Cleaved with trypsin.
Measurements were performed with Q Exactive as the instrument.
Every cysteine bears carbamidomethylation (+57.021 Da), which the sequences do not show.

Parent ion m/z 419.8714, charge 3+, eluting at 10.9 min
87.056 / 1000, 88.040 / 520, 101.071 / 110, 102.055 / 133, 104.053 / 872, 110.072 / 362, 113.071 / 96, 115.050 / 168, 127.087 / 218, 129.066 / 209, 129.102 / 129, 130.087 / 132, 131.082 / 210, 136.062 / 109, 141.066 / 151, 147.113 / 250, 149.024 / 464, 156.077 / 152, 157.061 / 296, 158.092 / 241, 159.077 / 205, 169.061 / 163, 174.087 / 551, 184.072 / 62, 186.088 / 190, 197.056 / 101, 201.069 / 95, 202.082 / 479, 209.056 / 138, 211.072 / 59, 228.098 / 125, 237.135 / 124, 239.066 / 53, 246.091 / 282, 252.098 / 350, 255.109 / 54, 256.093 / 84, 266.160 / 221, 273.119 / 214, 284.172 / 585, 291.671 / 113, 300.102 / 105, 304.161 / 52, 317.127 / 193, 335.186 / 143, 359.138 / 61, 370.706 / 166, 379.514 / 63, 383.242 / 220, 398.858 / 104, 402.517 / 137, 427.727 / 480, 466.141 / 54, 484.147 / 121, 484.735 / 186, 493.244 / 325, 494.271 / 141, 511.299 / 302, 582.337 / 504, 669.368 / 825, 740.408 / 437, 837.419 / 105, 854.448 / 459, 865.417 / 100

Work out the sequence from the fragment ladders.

Precursor: m/z 419.8714; charge: 3+; neutral mass: 1256.592 Da.

Reading from the C-terminal end, the y series starts at water plus a proton (19.018):
y1 147.113: +128.095 = K
y2 284.172: +137.059 = H
y3 383.242: +99.070 = V
y4 511.299: +128.057 = Q
y5 582.337: +71.038 = A
y6 669.368: +87.031 = S
y7 740.408: +71.040 = A
y8 854.448: +114.040 = N
MH+ - last y ion: 403.15 = a gap (residues unknown)

Here is the b series, read from the N-terminus and starting from a proton (1.007):
b2 202.082: +201.075 = a gap that could be N + S
b3 273.119: +71.037 = A

The complement of y 854.448 lies 131.04 from b 273.119: M

Combined: [201.075]AMNASAQVHK. These steps give only the mass of each gap.

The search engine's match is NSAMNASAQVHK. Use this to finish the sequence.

201.075 Da is NS, whose residues add up to 201.075.
Calculated mass 1256.593 Da; observed 1256.592 Da.

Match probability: 99%
Annotation:
  147.113 y1 +K
  284.172 y2 +H
  383.242 y3 +V
  511.299 y4 +Q
  582.337 y5 +A
  291.671 y5++
  669.368 y6 +S
  335.186 y6++
  740.408 y7 +A
  370.706 y7++
  854.448 y8 +N
  427.727 y8++
  493.244 y9++ +M
  202.082 b2 +NS
  273.119 b3 +A
  129.102 y1-H2O
  130.087 y1-NH3
  266.160 y2-H2O
  494.271 y4-NH3
  837.419 y8-NH3
  484.735 y9-NH3++
  184.072 b2-H2O
  255.109 b3-H2O
  256.093 b3-NH3
  87.056 a1
  174.087 a2
  131.082 int. SA-CO
  141.066 int. SA-H2O
  158.092 int. NA-CO
  159.077 int. SA
  186.088 int. NA
  237.135 int. VH
  246.091 int. MN
  317.127 int. AMN
  101.071 Q immonium
  104.053 M immonium
  110.072 H immonium